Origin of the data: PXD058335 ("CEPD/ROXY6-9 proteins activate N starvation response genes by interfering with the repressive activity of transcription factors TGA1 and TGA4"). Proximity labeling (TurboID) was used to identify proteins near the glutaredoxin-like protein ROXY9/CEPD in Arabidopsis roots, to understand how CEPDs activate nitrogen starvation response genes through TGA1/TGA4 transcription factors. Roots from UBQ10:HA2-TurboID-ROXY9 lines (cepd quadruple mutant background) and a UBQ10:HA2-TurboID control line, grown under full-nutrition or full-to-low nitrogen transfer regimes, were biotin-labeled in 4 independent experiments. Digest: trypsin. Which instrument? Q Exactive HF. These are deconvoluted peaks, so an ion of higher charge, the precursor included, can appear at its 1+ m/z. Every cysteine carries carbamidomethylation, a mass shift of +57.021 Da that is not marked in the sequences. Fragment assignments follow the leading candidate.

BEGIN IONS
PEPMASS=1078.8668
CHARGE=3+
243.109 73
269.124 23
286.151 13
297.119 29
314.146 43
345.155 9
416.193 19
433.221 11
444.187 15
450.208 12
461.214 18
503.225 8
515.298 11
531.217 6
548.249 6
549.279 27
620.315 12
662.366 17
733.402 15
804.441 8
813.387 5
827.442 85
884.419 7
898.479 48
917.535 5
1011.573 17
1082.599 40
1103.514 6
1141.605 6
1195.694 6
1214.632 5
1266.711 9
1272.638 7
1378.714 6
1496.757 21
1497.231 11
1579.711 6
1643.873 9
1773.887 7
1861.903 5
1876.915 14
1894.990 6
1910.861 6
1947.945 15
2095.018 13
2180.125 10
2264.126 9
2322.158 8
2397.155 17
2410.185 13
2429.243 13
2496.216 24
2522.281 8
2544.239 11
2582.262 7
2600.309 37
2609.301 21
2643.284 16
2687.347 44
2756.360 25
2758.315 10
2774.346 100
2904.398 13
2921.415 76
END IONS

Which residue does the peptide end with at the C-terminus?
That is phenylalanine (F).

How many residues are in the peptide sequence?
Number of residues: 31.

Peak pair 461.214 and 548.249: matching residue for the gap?
The residue mass of serine (S) is 87.032, which matches the gap of 87.035.

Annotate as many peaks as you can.
243.11	b3
286.15	a4
297.12	b4-NH3
314.15	b4
433.22	a5
444.19	b5-NH3
450.21	PTNH internal
461.21	b5
515.30	y4
531.22	b6-NH3
548.25	b6
549.28	PTNHV internal
662.37	PTNHVL internal
827.44	y7
898.48	y8
1011.57	y9
1082.60	y10
1103.51	b22-H2O++
1195.69	y11
1214.63	y22++
1266.71	y12
1378.71	y13-NH3
1496.76	y28++
1643.87	y15
1894.99	y17
2180.13	y20
2264.13	y21-NH3
2582.26	y24-H2O
2600.31	y24
2687.35	y25
2756.36	y26-H2O
2774.35	y26
2904.40	y27-NH3
2921.42	y27

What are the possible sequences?
GNAAFSSGDFTTAINHFTEAIALAPTNHVLF (very strong)

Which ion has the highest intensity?
Identity of m/z 2774.346: y26 - the last 26 residues (SSGDFTTAINHFTEAIALAPTNHVLF), charge 1+.

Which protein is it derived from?
Hsp70-Hsp90 organizing protein 1 (HOP1, Q9LNB6), residues 9 to 39 (shared; other genes: 1).

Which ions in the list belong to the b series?
b3, b4, b5 and b6.